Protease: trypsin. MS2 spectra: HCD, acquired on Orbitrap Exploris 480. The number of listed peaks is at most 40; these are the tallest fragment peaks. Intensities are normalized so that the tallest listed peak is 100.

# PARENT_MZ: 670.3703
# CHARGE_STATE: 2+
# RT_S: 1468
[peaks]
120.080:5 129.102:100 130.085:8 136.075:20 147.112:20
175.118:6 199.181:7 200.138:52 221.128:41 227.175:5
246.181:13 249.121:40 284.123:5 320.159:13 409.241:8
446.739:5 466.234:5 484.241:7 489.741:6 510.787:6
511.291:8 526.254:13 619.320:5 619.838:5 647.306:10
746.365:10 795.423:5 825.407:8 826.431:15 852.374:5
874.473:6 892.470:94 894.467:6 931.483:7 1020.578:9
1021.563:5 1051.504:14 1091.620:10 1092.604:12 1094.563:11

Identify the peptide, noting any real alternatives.
TFAKPGETVYVK
ID confidence: 90%

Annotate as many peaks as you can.
- 147.112: y1+
- 246.181: y2+
- 409.241: y3+
- 795.423: y7+
- 892.470: y8+
- 446.739: y8++
- 1020.578: y9+
- 510.787: y9++
- 1091.620: y10+
- 619.838: y11++
- 249.121: b2+
- 320.159: b3+
- 931.483: b9+
- 1094.563: b10+
- 129.102: y1-H2O+
- 130.085: y1-NH3+
- 874.473: y8-H2O+
- 221.128: a2+
- 200.138: internal AK
- 284.123: internal PGE
- 484.241: internal PGETV
- 120.080: F immonium
- 136.075: Y immonium
- 511.291: y9++ iso1

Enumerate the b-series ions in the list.
b2, b3, b9 and b10.

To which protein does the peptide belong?
STING ER exit protein (CELE_Y66D12A.8, Q95Q06), residues 82 to 93.

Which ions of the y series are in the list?
y1, y2, y3, y7, y8, y9, y10 and y11.

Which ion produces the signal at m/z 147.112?
m/z 147.112 is y1+: the last residue (K), charge 1+.